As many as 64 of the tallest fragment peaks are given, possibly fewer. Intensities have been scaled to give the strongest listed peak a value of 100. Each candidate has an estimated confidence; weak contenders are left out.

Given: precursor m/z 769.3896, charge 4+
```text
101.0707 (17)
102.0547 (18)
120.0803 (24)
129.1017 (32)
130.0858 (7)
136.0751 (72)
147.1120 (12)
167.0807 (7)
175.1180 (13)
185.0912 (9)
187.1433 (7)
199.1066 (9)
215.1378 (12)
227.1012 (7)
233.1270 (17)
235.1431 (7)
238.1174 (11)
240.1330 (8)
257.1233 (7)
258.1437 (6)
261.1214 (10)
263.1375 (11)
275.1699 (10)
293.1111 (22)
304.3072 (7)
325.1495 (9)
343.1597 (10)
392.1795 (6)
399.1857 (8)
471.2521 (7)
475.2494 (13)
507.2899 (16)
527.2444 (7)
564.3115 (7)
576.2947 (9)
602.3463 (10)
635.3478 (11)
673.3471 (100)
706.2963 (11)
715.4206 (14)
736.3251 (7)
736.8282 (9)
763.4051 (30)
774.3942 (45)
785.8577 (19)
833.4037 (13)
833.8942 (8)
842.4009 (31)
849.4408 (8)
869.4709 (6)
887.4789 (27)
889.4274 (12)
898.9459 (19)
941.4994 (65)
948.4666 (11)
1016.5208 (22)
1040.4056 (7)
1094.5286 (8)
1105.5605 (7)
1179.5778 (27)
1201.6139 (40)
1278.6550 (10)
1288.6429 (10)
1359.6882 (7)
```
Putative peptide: EKKKPEDSPSDDDVLIVYELTPTAEQK (99%)
PTMs: none | Chemical formula: C134H216N32O50 | Calculated mass: 3073.5343 Da | Intensity explained: 64% | Cleavages seen: 14 of 26 | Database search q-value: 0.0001 | Species: Homo sapiens | Neutral mass: 3073.529 Da
Ions assigned: 101.0707 is Q immonium, 102.0547 is a1, 129.1017 is y1-H2O, 130.0858 is y1-NH3, 136.0751 is Y immonium, 147.1120 is y1, 167.0807 is internal-SP-H2O, 185.0912 is internal-SP, 187.1433 is internal-LT-CO, 199.1066 is internal-TP, 215.1378 is internal-LT, 227.1012 is internal-PE, 235.1431 is internal-VY-CO, 240.1330 is b2-H2O, 258.1437 is b2, 263.1375 is internal-VY, 275.1699 is y2, 293.1111 is internal-YE, 392.1795 is internal-VYE, 399.1857 is internal-PTAE, 475.2494 is y4, 527.2444 is internal-PTAEQ, 576.2947 is y5, 673.3471 is y6, 736.3251 is b13^2, 736.8282 is b13^2 isotope, 774.3942 is y7, 785.8577 is b14^2, 833.4037 is b15-H2O^2, 833.8942 is b15-NH3^2, 842.4009 is b15^2, 869.4709 is y8-H2O, 887.4789 is y8, 898.9459 is b16^2, 1016.5208 is y9, 1094.5286 is b19^2, 1179.5778 is y10, 1278.6550 is y11

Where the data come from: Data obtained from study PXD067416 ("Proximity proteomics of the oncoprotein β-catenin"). organism=Homo sapiens. Digested with trypsin. The measurements used LTQ Orbitrap Velos as the mass spectrometer and HCD for fragmentation.